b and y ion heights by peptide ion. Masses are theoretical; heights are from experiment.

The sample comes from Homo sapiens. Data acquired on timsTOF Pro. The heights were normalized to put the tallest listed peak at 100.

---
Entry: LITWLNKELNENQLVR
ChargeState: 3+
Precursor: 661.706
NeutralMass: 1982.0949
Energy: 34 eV
mzs: [274.187,387.271,515.330,621.844,629.373,678.865,734.893,735.407,758.416,828.447,869.524,872.458,878.971,935.513,985.543,998.567,1114.585,1242.680,1356.723]
intensities: [41.2,55.3,50.9,92.1,71.0,71.9,35.1,100.0,64.0,71.9,56.2,46.5,67.5,64.9,21.1,8.8,52.6,21.9,47.4]
annotation: ["y2","y3","y4","y10^2+","y5","y11^2+","b12^2+","y12^2+","y6","y13^2+","b7","y7","y14^2+","y15^2+","y8","b8","y9","y10","y11"]

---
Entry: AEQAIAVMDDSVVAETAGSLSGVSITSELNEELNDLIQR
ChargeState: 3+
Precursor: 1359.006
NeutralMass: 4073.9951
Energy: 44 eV
mzs: [513.267,584.304,644.373,683.372,758.416,814.413,937.479,1000.542,1015.524,1044.467,1223.127,1273.651,1572.786]
intensities: [76.7,65.7,88.9,69.7,55.6,57.6,37.4,60.6,100.0,20.2,96.0,74.7,38.4]
annotation: ["b5","b6","y5","b7","y6","b8","y16^2+","y8","y18^2+","b10","y23^2+","y24^2+","y13"]

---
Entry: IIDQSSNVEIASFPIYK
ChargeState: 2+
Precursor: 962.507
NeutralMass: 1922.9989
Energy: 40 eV
mzs: [423.260,470.261,520.313,557.293,644.325,667.381,754.413,758.368,825.451,857.436,938.535,986.479,1067.577,1099.563,1166.646,1170.600,1257.632,1367.721,1501.753,1614.837,1697.838]
intensities: [100.0,76.3,41.5,62.7,33.1,73.7,42.4,48.3,46.6,35.6,59.3,62.7,61.0,22.0,46.6,7.6,41.5,16.9,7.6,7.6,50.8]
annotation: ["y3","b4","y4","b5","b6","y5","y6","b7","y7","b8","y8","b9","y9","b10","y10","b11","b12","y12","b14","b15","y15"]

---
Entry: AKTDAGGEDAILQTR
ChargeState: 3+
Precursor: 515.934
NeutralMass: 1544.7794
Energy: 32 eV
mzs: [404.225,416.214,487.251,517.309,630.393,701.430,730.337,845.364,916.401,1029.485]
intensities: [60.1,57.6,77.2,100.0,57.6,29.7,11.4,50.0,15.2,38.0]
annotation: ["y3","b4","b5","y4","y5","y6","b8","b9","b10","b11"]

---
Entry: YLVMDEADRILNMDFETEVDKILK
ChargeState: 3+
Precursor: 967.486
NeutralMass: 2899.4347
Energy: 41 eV
mzs: [277.155,373.281,376.223,422.761,547.253,611.340,616.403,715.471,751.333,840.392,844.514,904.479,913.926,945.562,982.530,1040.043,1074.604,1093.493,1197.597,1263.117,1264.588,1312.651,1319.666,1369.193,1377.672,1581.783,1694.867]
intensities: [12.5,62.5,44.7,8.0,100.0,74.1,53.6,94.6,56.2,50.0,48.2,44.7,50.9,92.9,54.4,76.8,23.2,24.1,43.8,45.5,82.1,85.7,19.6,82.1,88.4,17.9,40.2]
annotation: ["b2","y3","b3","y7^2+","b9^2+","y10^2+","y5","y6","b6","b14^2+","y7","y15^2+","b15^2+","y8","y16^2+","y17^2+","y9","b18^2+","y20^2+","y21^2+","b21^2+","y22^2+","b11","y23^2+","b23^2+","y13","y14"]

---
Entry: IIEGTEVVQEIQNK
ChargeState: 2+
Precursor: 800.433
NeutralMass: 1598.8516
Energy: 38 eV
mzs: [227.175,413.239,502.298,631.341,643.330,742.398,759.400,841.467,858.468,957.536,969.525,1187.627,1211.652,1244.648,1373.691]
intensities: [64.8,78.0,74.7,54.9,43.9,65.9,95.6,42.8,33.0,81.3,100.0,68.1,47.2,50.5,69.2]
annotation: ["b2","b4","y4","y5","b6","b7","y6","b8","y7","y8","b9","y10","b11","y11","y12"]

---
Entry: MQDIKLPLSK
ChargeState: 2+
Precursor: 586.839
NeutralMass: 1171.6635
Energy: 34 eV
mzs: [347.229,375.133,444.282,557.366,685.461,729.396,798.545,826.449,913.572,939.533,1041.630]
intensities: [36.4,61.7,100.0,57.1,93.5,41.6,41.6,46.1,50.6,35.7,30.5]
annotation: ["y3","b3","y4","y5","y6","b6","y7","b7","y8","b8","y9"]

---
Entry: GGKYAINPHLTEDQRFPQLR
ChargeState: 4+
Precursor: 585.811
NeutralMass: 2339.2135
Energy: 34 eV
mzs: [239.126,257.161,472.775,477.246,513.314,590.330,645.333,660.383,701.875,704.373,770.405,818.931,875.953,932.495,968.013,1402.744]
intensities: [40.4,42.9,100.0,25.1,32.4,25.8,24.7,16.4,41.8,25.5,21.1,25.8,37.8,3.3,36.0,18.5]
annotation: ["b5^2+","y4^2+","y7^2+","b5","y4","b6","y10^2+","y5","y11^2+","b7","y12^2+","y13^2+","y14^2+","y15^2+","y16^2+","y11"]